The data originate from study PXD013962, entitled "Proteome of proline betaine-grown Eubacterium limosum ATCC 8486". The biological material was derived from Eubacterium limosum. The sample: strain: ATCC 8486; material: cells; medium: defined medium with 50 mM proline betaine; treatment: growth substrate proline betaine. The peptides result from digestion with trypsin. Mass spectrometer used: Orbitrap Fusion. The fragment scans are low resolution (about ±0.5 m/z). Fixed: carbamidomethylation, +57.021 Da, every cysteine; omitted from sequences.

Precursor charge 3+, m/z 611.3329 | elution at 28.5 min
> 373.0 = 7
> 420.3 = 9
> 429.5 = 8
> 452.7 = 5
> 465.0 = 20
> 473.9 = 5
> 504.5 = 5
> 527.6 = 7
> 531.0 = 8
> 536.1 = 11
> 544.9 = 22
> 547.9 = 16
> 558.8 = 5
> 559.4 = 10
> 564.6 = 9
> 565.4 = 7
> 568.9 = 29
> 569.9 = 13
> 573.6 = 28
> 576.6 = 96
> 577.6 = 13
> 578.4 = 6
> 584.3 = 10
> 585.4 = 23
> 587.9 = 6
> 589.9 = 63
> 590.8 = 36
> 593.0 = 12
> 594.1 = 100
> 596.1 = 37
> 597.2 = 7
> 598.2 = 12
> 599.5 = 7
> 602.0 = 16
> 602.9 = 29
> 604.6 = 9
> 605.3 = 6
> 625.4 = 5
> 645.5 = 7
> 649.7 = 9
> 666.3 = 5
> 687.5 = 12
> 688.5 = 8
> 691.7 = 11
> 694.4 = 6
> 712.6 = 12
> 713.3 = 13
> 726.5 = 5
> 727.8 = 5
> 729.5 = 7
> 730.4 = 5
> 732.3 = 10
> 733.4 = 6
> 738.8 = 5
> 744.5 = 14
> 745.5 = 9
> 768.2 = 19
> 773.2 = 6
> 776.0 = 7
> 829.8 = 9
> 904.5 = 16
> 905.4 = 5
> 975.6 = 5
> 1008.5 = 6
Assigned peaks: 429.5 [b(7)²⁺], 452.7 [y(8)²⁺], 465.0 [b(8)²⁺], 544.9 [y(10)²⁺ or b(9)²⁺], 573.6 [b(10)²⁺], 687.5 [y(6)], 729.5 [b(13)²⁺], 744.5 [b(6) or y(7)], 773.2 [b(14)²⁺], 829.8 [b(15)²⁺ or y(15)-H2O²⁺], 904.5 [y(8)], 905.4 [y(8) iso1], 975.6 [y(9)]
Leading candidate: RYPILTIACGPTNSIR (99%)
Mods: only the fixed ones
Calculated mass: 1830.9774 Da
Error: -0.3 ppm
Share of listed intensity explained: 17%
Backbone bonds with an ion: 5 of 15
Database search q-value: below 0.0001
Residues the ladder does not order: R1-I7, C9-G10, P11-N13, I15-R16